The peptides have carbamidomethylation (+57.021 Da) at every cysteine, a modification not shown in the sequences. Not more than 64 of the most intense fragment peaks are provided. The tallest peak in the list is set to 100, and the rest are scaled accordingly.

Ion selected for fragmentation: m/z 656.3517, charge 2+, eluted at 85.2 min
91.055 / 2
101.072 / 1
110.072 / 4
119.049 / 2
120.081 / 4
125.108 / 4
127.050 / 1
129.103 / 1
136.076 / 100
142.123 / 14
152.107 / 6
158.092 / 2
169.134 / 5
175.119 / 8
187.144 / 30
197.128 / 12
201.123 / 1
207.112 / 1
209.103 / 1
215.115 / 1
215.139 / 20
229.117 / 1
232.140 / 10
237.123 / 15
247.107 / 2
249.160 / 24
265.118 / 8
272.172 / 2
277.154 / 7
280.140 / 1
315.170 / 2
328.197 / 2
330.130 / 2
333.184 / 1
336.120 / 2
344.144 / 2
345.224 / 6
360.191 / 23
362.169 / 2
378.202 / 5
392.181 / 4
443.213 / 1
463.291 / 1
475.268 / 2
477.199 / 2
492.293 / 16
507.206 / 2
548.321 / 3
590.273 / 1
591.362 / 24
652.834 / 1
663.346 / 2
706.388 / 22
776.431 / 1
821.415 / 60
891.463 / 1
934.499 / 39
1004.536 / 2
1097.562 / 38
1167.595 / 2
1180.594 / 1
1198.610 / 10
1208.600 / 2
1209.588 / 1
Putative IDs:
  LTYLDDVFLGR	secure, 99%
Chemical formula: C61H94N14O18; Monoisotopic mass: 1310.6871 Da; Matched intensity: 88%; Bond coverage: 10 of 10; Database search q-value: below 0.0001; Protein: Alanine dehydrogenase (ald, Q1D4V2); Residues: 205-215; Organism: Myxococcus xanthus; Observed mass: 1310.689 Da
Peak assignments: 175.119 = y1 | 232.140 = y2 | 345.224 = y3 | 492.293 = y4 | 591.362 = y5 | 706.388 = y6 | 821.415 = y7 | 934.499 = y8 | 1097.562 = y9 | 1198.610 = y10 | 215.139 = b2 | 378.202 = b3 | 158.092 = y1-NH3 | 215.115 = y2-NH3 | 328.197 = y3-NH3 | 475.268 = y4-NH3 | 1180.594 = y10-H2O | 197.128 = b2-H2O | 360.191 = b3-H2O | 187.144 = a2 | 201.123 = internal LD-CO | 229.117 = internal LD | 237.123 = internal TY-CO | 247.107 = internal TY-H2O | 249.160 = internal YL-CO | 265.118 = internal TY | 277.154 = internal YL | 330.130 = internal DDV | 344.144 = internal LDD | 362.169 = internal DVF | 392.181 = internal YLD | 443.213 = internal LDDV | 477.199 = internal DDVF | 507.206 = internal YLDD | 120.081 = imm F | 136.076 = imm Y

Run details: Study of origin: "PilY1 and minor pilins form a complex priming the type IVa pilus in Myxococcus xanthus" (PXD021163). The sample analysed here came from Myxococcus xanthus DK 1622. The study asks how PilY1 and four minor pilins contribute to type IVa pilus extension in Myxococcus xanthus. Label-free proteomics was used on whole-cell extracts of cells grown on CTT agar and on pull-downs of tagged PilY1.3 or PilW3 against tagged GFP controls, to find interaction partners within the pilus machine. Conditions of this sample: strain: DK1622 derivative. The enzyme used for digestion was trypsin. The measurements were made on Q Exactive.